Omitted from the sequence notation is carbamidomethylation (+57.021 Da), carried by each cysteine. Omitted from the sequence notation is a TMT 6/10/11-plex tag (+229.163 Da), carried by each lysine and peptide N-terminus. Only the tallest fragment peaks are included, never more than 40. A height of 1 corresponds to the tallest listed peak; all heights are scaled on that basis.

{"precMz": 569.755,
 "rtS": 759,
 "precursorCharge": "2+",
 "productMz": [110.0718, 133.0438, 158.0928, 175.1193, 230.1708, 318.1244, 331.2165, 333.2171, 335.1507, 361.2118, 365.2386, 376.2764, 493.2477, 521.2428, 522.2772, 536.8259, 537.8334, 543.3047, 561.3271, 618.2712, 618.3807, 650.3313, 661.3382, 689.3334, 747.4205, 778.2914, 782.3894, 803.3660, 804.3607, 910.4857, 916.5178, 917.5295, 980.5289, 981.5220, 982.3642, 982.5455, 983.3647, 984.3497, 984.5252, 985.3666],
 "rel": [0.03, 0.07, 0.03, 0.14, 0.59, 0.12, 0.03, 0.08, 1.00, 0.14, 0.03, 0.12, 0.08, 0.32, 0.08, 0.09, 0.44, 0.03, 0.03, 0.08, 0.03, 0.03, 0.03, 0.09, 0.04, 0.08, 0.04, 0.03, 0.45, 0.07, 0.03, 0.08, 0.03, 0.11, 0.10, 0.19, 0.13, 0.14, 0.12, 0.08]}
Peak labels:
y1 175.1193
y2 335.1507
y5 618.2712
b1 361.2118
b2 521.2428
b4 689.3334
b5 804.3607
y1-NH3 158.0928
y2-NH3 318.1244
a1 333.2171
a2 493.2477
a4 661.3382
imm. C(cam) 133.0438
tag ion 230.1708
Best candidate: MCPADCR
Certainty: confident
Lower-ranked matches: none found
Chemical formula: C41[13C]4H76N13[15N]O14S3
Calculated monoisotopic mass: 1137.4932 Da
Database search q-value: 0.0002
Taxon: Homo sapiens
Measured neutral mass: 1137.495 Da
Residues whose order the peaks leave open: P3-A4

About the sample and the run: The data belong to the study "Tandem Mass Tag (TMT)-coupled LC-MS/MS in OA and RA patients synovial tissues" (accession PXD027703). The specimen is from Homo sapiens. Conditions of this sample: run type: fraction series; material: synovial tissue; mixed groups: rheumatoid arthritis pools and osteoarthritis pools; extract: high pH reversed-phase peptide fraction. Proteins were proteolysed with trypsin. Fragmentation by HCD; spectra measured on Q Exactive.